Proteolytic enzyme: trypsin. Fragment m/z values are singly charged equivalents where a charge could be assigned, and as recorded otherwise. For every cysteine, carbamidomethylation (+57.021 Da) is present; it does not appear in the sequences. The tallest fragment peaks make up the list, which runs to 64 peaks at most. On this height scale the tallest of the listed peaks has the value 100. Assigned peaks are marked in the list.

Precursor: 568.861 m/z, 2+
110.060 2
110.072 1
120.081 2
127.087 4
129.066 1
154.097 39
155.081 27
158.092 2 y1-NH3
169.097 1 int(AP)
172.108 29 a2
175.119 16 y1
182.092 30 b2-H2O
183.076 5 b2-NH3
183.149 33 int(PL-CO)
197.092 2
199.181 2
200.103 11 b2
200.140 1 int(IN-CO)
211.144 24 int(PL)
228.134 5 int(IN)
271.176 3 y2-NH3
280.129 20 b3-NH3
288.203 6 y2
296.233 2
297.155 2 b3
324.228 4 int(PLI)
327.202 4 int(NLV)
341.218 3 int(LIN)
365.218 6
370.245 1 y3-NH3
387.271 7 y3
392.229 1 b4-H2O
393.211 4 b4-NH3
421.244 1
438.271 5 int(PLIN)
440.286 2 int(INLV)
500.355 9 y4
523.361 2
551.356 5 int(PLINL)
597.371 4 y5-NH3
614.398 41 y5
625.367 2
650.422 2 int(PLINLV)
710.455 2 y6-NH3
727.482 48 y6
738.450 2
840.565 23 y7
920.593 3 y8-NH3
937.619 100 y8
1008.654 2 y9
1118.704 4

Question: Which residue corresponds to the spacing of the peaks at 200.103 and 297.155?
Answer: The residue matching the gap of 97.052 is proline (P), residue mass 97.053.

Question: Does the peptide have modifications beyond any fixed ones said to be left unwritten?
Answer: Negative.

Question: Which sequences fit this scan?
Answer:
- QAPLINLVLR - 99%

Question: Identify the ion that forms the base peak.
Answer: That's y8 at m/z 937.619, in other words the last 8 residues (PLINLVLR), charge 1+.